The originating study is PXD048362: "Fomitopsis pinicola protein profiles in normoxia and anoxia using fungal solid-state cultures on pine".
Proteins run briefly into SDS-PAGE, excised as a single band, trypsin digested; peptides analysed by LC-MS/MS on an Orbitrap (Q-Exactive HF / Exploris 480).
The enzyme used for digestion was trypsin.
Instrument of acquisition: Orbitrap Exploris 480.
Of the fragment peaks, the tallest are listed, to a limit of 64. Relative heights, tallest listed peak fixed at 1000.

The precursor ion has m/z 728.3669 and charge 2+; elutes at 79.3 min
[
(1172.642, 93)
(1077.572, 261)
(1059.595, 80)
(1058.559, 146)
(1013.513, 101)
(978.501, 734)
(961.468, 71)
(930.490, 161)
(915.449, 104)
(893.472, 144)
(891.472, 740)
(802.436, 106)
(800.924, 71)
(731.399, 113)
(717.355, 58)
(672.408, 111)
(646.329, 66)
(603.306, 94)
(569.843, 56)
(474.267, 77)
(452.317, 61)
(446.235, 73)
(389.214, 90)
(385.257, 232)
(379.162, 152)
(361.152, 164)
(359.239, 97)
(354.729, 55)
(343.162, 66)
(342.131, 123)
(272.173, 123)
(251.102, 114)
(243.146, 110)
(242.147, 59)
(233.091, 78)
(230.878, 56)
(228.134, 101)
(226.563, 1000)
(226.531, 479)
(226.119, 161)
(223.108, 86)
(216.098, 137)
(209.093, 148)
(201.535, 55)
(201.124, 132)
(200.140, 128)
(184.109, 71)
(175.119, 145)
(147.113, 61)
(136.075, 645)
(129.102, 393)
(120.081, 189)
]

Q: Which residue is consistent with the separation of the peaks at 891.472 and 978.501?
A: The gap is 87.029, which matches serine (S), residue mass 87.032.

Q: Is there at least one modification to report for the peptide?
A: No, none to report.

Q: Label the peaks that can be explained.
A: 175.119 y1 +R, 272.173 y2 +P, 385.257 y3 +L, 891.472 y7, 446.235 y7^2+, 978.501 y8 +S, 1077.572 y9 +V, 251.102 b2 +YS, 379.162 b3 +Q, 961.468 y8-NH3, 233.091 b2-H2O, 361.152 b3-H2O, 223.108 a2, 200.140 int QV-CO, 216.098 int SQ, 228.134 int QV, 717.355 int PFFDLP, 120.081 F immonium, 136.075 Y immonium

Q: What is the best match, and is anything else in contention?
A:
1. YSQVSPFFDLPR	secure
Probably co-isolated: NKLNDLEDALQQAKEDLAR, charge 3, m/z 728.71; its peaks: 243.146 b2, 359.239 y3, 474.267 y4, 603.306 y5, 731.399 y6, 1058.559 y9